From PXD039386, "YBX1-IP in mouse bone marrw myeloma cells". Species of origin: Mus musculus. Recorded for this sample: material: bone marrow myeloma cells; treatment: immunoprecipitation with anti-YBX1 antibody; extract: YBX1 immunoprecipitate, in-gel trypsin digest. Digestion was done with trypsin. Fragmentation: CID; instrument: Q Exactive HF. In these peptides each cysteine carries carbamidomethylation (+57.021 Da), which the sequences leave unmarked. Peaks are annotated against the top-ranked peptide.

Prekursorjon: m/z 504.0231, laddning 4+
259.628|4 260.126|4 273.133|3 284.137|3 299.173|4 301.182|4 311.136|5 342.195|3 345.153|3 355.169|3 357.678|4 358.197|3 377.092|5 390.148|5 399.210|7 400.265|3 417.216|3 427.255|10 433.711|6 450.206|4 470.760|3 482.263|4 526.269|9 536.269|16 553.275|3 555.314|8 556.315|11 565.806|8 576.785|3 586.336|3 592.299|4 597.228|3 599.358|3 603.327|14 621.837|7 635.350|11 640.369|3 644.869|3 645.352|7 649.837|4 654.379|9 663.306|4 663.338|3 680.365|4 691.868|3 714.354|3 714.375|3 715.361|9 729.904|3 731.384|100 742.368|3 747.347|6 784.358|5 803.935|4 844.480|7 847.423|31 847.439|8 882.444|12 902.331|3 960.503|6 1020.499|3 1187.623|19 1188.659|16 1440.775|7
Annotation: y4-H2O^2+ (259.628) | y4-NH3^2+ (260.126) | AQV internal (299.173) | y3 (399.210) | b4 (427.255) | y4 (536.269) | b5 (555.314) | y10^2+ (565.806) | y5 (635.350) | b6 (654.379) | y13^2+ (680.365) | y6-H2O (714.375) | y6-NH3 (715.361) | y14^2+ (729.904) | y7 (847.423) | y8 (960.503) | y11 (1187.623) | y14-H2O (1440.775)
Plausible peptides:
1. LLEAQVATGGIIDPVHSHR | secure, 99%
Formula: C88H145N27O27 | Intensity explained: 34% | Bonds covered: 10 of 18 | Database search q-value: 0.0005 | Source protein: Plectin (Plec, Q9QXS1) | Location: 3608-3626 | Precursor neutral mass: 2012.063 Da